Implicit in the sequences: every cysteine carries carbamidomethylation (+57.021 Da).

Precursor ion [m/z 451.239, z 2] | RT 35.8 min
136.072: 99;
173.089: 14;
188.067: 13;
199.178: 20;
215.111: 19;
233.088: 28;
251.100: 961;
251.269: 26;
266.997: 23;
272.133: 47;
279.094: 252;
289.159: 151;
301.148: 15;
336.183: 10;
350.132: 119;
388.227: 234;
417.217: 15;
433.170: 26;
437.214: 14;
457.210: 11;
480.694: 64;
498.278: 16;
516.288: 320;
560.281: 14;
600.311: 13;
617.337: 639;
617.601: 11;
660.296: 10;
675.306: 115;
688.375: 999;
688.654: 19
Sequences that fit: {"LIDGADAAR": 0.90}
Monoisotopic mass: 900.4665 Da; Intensity explained: 5%; Bond coverage: 2 of 8; Observed mass: 900.463 Da
Fragment ions: {"y_6": 560.281, "y_7": 675.306, "y_6-NH3²⁺": 272.133, "a_2": 199.178}

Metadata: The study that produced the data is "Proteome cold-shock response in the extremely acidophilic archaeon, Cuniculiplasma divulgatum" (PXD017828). The sample was sourced from Cuniculiplasma divulgatum. Experimental condition: strain: S5 (JCM 30642T); material: cells; medium: modified DSMZ medium 88. The protease here was trypsin.